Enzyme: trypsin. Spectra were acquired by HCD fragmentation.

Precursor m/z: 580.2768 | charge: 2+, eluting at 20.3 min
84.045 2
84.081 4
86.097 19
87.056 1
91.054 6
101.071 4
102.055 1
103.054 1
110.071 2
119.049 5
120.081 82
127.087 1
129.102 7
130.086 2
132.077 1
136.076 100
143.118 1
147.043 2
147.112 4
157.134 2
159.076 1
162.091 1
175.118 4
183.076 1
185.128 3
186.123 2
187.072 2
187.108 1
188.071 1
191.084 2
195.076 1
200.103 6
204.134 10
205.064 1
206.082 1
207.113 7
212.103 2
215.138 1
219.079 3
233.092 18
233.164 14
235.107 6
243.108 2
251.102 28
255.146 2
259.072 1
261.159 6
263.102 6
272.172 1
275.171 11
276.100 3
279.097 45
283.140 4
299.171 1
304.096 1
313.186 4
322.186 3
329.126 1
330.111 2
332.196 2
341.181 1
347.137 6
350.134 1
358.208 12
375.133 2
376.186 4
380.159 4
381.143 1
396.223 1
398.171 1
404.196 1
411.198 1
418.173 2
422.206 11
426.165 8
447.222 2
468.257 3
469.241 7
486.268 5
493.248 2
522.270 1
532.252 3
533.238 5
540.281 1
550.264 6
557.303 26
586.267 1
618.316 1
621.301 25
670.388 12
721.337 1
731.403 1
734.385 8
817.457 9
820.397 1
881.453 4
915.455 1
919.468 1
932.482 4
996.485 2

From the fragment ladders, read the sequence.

The precursor, m/z 580.2768 with charge state 2+, has neutral mass 1158.539 Da.

The y series goes from the C-terminus, and its starting value is water plus a proton (19.018):
y1 147.112: +128.094 = K
y2 204.134: +57.022 = G
y3 275.171: +71.037 = A
y4 422.206: +147.035 = M(+15.99)
y5 550.264: +128.058 = Q
y6 621.301: +71.037 = A
y7 734.385: +113.084 = L/I
y8 881.453: +147.068 = F
y9 996.485: +115.032 = D
Remainder from the last y ion to MH+: 163.06 = Y

Reading from the N-terminal end, the b series starts at a proton (1.007):
b2 279.097: +278.090 = tentatively D + Y, or F + M, or M + M(+15.99), order unknown
b3 426.165: +147.068 = F

The peptide YDFLAQM[+15.9949]AGK is the match, with a theoretical mass of 1158.538 Da. Caveat: nothing in these steps tells L from I.

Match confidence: 0.99
Peaks accounted for:
136.076 Imm-Y
120.081 Imm-F
279.097 b_2
251.102 a_2
557.303 y_6-64
621.301 y_6
86.097 Imm-L/I
233.164 int. FL-28
358.208 y_4-64
670.388 y_7-64
275.171 y_3
422.206 y_4
204.134 y_2
817.457 y_8-64
426.165 b_3
734.385 y_7
129.102 y_1-18
347.137 int. AQM[+15.9949]
263.102 int. DF
200.103 int. AQ
261.159 int. FL
235.107 int. DF-28
550.264 y_5
533.238 y_5-17
486.268 y_5-64
101.071 Imm-Q
932.482 y_9-64
376.186 int. DFL
84.081 Imm-K-17
881.453 y_8
147.112 y_1
313.186 int. LAQ
219.079 int. M[+15.9949]A
276.100 int. QM[+15.9949]
185.128 int. LA
186.123 y_2-18
157.134 int. LA-28
84.045 Imm-Q-17
130.086 y_1-17
447.222 int. DFLA
418.173 int. AQM[+15.9949]A
996.485 y_9
191.084 int. M[+15.9949]A-28
332.196 int. FLA
398.171 a_3
187.108 y_2-17
404.196 y_4-18